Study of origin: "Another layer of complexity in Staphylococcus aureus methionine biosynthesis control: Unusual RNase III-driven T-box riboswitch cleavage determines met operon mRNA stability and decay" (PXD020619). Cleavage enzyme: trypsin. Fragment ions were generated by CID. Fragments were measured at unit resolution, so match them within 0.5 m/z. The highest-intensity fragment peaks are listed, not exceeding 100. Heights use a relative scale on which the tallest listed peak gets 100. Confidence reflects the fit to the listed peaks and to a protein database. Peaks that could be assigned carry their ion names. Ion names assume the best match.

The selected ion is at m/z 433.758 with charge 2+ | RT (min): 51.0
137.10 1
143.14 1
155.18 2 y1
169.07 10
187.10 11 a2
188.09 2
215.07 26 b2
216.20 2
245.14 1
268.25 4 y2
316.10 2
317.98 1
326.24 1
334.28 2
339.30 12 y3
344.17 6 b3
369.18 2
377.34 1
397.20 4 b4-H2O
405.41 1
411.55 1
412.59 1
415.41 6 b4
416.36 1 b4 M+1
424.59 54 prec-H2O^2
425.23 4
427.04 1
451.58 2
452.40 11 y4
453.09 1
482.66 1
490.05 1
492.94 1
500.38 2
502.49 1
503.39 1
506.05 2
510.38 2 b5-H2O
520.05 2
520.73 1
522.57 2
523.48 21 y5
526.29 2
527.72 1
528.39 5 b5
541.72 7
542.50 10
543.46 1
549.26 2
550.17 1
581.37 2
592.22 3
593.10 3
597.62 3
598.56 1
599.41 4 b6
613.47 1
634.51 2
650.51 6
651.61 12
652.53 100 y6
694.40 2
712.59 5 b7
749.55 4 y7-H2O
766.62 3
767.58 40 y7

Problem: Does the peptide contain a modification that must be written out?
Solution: Yep: a heavy SILAC label on K8.

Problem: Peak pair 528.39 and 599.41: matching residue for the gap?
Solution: A residue mass of 71.04, that of alanine (A), matches the observed gap of 71.02.

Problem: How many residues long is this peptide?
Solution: Residues: 8.

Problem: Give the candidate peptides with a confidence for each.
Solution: VDEALALK(+8)
Reliability: very high, 99%
Lower-ranked matches: none close

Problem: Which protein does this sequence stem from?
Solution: Small ribosomal subunit protein bS16 (rpsP, A6QGD8), residues 52 to 59.

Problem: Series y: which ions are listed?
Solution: y1, y2, y3, y4, y5, y6 and y7.